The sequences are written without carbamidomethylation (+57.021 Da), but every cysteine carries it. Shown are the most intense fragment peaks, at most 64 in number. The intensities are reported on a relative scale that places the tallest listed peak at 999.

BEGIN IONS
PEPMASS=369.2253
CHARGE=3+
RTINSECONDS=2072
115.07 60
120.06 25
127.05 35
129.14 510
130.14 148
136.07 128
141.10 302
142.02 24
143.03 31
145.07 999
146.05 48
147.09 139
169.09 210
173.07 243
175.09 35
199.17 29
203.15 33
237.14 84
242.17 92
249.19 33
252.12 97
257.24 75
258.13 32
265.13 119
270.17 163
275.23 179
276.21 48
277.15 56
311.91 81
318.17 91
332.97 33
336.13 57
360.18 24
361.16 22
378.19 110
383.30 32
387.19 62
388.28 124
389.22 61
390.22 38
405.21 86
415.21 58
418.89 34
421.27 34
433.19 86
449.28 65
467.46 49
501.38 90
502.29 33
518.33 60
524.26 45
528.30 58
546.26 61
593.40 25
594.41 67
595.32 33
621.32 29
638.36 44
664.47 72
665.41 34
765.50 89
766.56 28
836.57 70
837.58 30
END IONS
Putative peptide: TAPATYLIKK
Conf.: confident
Other possibilities: none found
Elemental formula: C52H88N12O14 | Mass error: -0.2 ppm | Matched intensity: 57% | Backbone bonds with an ion: 8 of 9 | Order taken from the database: T1-A2
Fragment ions: 129.14: y1-H2O | 136.07: immonium Y | 145.07: a2 | 147.09: y1 | 173.07: b2 | 242.17: a3 | 252.12: b3-H2O | 257.24: y2-H2O | 270.17: b3 | 275.23: y2 | 311.91: y8(3+) | 383.30: y6(2+) | 388.28: y3 | 418.89: y7(2+) | 467.46: y8(2+) | 501.38: y4 | 502.29: y4 M+1 | 664.47: y5 | 665.41: y5 M+1 | 765.50: y6 | 766.56: y6 M+1 | 836.57: y7 | 837.58: y7 M+1

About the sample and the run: Species listed for the study: Rhizobium sp. Leaf68 and Sphingomonas sp. Leaf257. Enzyme used for proteolysis: trypsin. Measured on Orbitrap Fusion (HCD). Fragments were measured at unit resolution, so match them within 0.5 m/z.